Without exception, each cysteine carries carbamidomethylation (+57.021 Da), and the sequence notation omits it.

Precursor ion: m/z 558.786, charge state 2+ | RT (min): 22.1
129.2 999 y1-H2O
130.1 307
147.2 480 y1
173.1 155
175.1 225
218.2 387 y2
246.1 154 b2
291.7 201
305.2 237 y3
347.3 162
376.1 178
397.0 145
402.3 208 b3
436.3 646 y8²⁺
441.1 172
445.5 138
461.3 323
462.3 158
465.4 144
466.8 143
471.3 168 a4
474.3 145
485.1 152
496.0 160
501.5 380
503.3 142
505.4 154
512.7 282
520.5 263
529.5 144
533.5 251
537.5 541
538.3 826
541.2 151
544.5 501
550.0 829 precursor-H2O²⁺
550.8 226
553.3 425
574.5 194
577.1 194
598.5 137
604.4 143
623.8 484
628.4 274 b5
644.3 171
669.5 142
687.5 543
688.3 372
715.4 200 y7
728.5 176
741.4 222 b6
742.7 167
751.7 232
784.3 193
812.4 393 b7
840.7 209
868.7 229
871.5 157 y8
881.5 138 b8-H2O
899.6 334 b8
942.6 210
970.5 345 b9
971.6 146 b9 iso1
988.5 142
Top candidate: [+43.0058]-SDRPELASAK - 45%
Precursor neutral mass: 1115.557 Da

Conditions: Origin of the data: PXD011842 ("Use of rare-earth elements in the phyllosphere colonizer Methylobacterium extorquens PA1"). Species: Methylorubrum extorquens PA1. Recorded for this sample: strain: PA1; material: bacterial cells. The proteins were cleaved with trypsin. The fragmentation method was HCD, and the measurements were made on Orbitrap Fusion. Fragment tolerance: 0.5 m/z.